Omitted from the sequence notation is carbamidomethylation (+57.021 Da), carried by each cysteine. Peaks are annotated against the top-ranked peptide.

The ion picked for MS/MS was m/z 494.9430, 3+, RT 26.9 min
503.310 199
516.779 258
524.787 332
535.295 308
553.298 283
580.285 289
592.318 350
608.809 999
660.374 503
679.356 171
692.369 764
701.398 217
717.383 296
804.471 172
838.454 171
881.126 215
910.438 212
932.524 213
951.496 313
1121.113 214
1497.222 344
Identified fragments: 535.295 (y4) | 592.318 (y5 +G) | 804.471 (y7 +VI) | 932.524 (y8 +Q) | 692.369 (y12^2+) | 679.356 (b6)
Top candidate: VSNIHQVIGQM[+15.9949]IK (0.90)
Mods: oxidation on M11 | Formula: C64H111N19O19S | Theoretical neutral mass: 1481.8024 Da | Matched intensity: 29% | Bonds covered: 5 of 12 | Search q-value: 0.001 | Measured neutral mass: 1481.807 Da | Order taken from the database: S2-H5, V7-I8, Q10-K13

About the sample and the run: Sample: Arabidopsis thaliana. Experimental condition: strain: Col-0; time: 2.5 weeks growth; medium: soil, 16 hour photoperiod. Proteolysis was carried out with trypsin. Instrument: Q Exactive.